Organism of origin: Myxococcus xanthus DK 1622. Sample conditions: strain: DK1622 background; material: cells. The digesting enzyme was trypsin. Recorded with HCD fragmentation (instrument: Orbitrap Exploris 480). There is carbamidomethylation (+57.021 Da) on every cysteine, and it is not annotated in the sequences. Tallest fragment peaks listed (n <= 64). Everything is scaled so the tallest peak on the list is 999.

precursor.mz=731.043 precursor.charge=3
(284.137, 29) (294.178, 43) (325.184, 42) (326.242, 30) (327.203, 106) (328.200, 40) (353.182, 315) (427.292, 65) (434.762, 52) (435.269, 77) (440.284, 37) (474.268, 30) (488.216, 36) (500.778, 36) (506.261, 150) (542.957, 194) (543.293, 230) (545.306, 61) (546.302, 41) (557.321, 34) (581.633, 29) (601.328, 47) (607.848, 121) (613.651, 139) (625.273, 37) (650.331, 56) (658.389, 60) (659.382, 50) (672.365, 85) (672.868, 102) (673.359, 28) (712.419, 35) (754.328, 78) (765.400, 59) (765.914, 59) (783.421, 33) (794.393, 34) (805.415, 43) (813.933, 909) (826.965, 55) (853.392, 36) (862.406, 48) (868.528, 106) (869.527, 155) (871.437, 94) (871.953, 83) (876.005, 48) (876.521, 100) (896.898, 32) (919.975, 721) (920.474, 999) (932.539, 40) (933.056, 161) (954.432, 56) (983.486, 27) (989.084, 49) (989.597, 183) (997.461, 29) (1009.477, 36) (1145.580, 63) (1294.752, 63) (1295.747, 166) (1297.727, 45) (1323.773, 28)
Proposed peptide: [Gln->pyro-Glu]-QLQPDPWETLSERLPVGSR
Posterior probability: 90%
Modifications: cyclisation to pyroglutamate on the N-terminus | Elemental formula: C97H151N27O31 | Share of listed intensity explained: 52% | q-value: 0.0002 | Taxon: Myxococcus xanthus | Neutral mass: 2190.107 Da
What each peak is: {"500.78": "y(9)++", "557.32": "y(10)++", "607.85": "y(11)++", "672.37": "y(12)++", "765.40": "y(13)++", "813.93": "y(14)++", "871.44": "y(15)++", "919.98": "y(16)++", "613.65": "y(16)+++", "353.18": "b(3)", "805.42": "y(14)-NH3++", "325.18": "a(3)", "672.87": "y(12)++ isotope", "920.47": "y(16)++ isotope"}
Probable second peptide in the scan: NVILVVEKPSELPLIAEVAR (3+), giving b(3) 327.20, b(4) 440.28, y(4) 474.27, y(5) 545.31, y(6) 658.39, y(8) 868.53